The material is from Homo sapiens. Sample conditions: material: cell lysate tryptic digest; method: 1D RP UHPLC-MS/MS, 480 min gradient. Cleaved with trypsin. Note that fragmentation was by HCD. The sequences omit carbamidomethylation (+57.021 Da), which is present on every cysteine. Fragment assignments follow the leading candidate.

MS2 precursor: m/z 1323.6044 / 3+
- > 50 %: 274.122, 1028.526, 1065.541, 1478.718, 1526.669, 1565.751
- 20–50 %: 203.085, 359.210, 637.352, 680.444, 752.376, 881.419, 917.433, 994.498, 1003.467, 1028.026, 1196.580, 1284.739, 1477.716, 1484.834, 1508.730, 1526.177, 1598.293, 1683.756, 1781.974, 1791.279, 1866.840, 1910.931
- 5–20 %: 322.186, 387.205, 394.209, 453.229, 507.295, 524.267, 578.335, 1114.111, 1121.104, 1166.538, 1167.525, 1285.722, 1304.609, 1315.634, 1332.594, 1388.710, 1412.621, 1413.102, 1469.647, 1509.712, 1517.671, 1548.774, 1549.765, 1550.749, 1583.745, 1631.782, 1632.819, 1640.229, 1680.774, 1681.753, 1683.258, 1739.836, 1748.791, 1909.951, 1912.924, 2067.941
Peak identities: [(274.122, "b3"), (1565.751, "y14"), (1526.669, "y28^2+i"), (1065.541, "y9"), (1196.580, "y10"), (1683.756, "y31^2+i"), (637.352, "y5"), (203.085, "b2"), (994.498, "y8"), (881.419, "y7"), (1791.279, "y33^2"), (1866.840, "y17"), (752.376, "y6"), (1526.177, "y28^2"), (359.210, "a4"), (917.433, "b9"), (1508.730, "y13"), (1412.621, "y26^2"), (524.267, "y4"), (453.229, "y3"), (1683.258, "y31^2"), (1517.671, "y28-17^2"), (1304.609, "b12"), (1332.594, "y25^2"), (1680.774, "y15"), (387.205, "b4"), (322.186, "y2")]
ID: MAAISESNINLCGSHCGVSIGEDGPSQMALEDLAMFR isolated at M+1 - 0.80; else MAAISESNIN[Deamidated]LCGSHCGVSIGEDGPSQMALEDLAMFR - 0.05
Source protein: Transketolase (TKT, P29401)